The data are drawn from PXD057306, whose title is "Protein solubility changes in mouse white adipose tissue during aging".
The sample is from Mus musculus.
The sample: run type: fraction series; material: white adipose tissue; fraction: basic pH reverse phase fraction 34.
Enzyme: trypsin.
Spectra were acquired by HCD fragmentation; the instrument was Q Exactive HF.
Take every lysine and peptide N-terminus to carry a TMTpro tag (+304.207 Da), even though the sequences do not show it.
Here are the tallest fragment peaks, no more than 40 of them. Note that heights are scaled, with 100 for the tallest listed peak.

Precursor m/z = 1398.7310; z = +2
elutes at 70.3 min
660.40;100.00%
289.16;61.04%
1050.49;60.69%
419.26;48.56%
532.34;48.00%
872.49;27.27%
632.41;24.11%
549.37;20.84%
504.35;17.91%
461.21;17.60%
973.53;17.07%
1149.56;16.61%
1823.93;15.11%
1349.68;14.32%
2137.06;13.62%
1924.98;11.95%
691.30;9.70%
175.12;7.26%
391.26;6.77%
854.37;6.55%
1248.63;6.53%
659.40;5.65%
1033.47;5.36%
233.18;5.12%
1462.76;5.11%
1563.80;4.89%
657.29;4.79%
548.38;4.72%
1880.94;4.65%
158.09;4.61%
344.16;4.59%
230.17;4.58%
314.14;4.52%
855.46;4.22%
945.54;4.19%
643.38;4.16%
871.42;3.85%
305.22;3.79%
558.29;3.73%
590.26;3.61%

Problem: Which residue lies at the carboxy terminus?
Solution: It is arginine (R).

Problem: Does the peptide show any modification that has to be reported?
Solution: Nope.

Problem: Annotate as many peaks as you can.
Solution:
175.12,y(1) +R
289.16,y(3) +GG
461.21,y(5) +GD
590.26,y(6) +E
691.30,y(7) +T
854.37,y(8) +Y
1050.49,y(10) +PV
1149.56,y(11) +V
1248.63,y(12) +V
1349.68,y(13) +T
1462.76,y(14) +I
1563.80,y(15) +T
1823.93,y(17) +PY
1924.98,y(18) +T
2137.06,y(20) +PD
419.26,b(1) +N
532.34,b(2) +L
660.40,b(3) +Q
872.49,b(5) +PD
973.53,b(6) +T
158.09,y(1)-NH3
1033.47,y(10)-NH3
643.38,b(3)-NH3
855.46,b(5)-NH3
391.26,a(1)
504.35,a(2)
632.41,a(3)
945.54,a(6)
314.14,internal-PDT
305.22,intact tag

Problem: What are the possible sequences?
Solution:
#1 NLQPDTPYTITVVPVYTEGDGGR	99%

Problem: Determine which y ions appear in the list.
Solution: y1, y3, y5, y6, y7, y8, y10, y11, y12, y13, y14, y15, y17, y18 and y20.

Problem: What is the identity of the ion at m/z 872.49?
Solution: The annotation at m/z 872.49 is b(5), which stands for the first 5 residues (NLQPD), charge 1+.

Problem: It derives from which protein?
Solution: Collagen alpha-1(XII) chain (Col12a1, Q60847), residues 1904 to 1926.

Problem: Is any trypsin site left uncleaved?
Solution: None present.